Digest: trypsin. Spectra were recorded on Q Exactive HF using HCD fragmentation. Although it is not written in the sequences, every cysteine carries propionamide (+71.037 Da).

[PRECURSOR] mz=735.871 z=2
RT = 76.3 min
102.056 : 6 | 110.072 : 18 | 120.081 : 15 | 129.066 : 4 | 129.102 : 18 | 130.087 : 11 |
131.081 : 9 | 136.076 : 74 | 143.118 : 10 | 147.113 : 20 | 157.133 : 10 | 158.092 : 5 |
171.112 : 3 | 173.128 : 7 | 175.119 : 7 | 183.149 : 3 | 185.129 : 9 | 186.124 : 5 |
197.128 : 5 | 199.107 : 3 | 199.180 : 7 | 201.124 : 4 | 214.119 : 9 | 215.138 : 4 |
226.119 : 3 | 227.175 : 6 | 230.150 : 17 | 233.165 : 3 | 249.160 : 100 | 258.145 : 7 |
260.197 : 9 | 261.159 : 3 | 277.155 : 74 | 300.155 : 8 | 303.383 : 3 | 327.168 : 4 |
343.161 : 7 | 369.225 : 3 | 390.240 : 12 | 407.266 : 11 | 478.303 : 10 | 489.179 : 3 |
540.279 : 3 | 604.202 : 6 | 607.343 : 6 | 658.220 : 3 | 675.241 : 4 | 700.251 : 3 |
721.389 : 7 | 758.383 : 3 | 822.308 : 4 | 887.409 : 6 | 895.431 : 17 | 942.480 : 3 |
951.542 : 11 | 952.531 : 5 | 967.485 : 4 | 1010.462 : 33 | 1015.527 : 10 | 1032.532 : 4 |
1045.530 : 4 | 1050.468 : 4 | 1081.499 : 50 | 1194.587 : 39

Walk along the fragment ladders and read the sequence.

The neutral mass is 1469.727 Da for the 2+ precursor at m/z 735.871.

The y ions, taken from the C-terminus, build up from water plus a proton (19.018):
y1 147.113: +128.095 = K
y2 260.197: +113.084 = L/I
y3 407.266: +147.069 = F
y4 478.303: +71.037 = A
y5 607.343: +129.040 = E
y6 721.389: +114.046 = N
y7 895.431: +174.042 = C(+71.04)
y8 1010.462: +115.031 = D
y9 1081.499: +71.037 = A
y10 1194.587: +113.088 = L/I
Remaining mass between the last y ion and MH+: 276.15 = possibly L/I + Y (order not shown)

Series: b; read from: N-terminus; start: a proton (1.007):
b2 277.155: +276.148 = possibly L/I + Y (order not shown)
b3 390.240: +113.085 = L/I

Reading, N- to C-terminus: <gap 276.148>LADCNEAFLK (unresolved stretches are given as masses). Leu and Ile weigh the same, so both are written L.

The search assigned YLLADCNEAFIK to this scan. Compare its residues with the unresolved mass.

YL accounts for the 276.148 gap (calc. 276.147).
Total: 1469.722 Da calculated, 1469.727 Da from the precursor.

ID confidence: 0.99
Assignments: {"E immonium": 102.056, "F immonium": 120.081, "y1-H2O": 129.102, "y1-NH3": 130.087, "Y immonium": 136.076, "y1": 147.113, "int. LA-CO": 157.133, "int. LA": 185.129, "int. LL-CO": 199.180, "int. LL": 227.175, "int. FI-CO": 233.165, "a2": 249.160, "y2": 260.197, "int. FI": 261.159, "b2": 277.155, "int. LAD": 300.155, "b3": 390.240, "y3": 407.266, "y4": 478.303, "int. CNEA": 489.179, "y5": 607.343, "y6": 721.389, "y7": 895.431, "y8": 1010.462, "y9": 1081.499, "y10": 1194.587}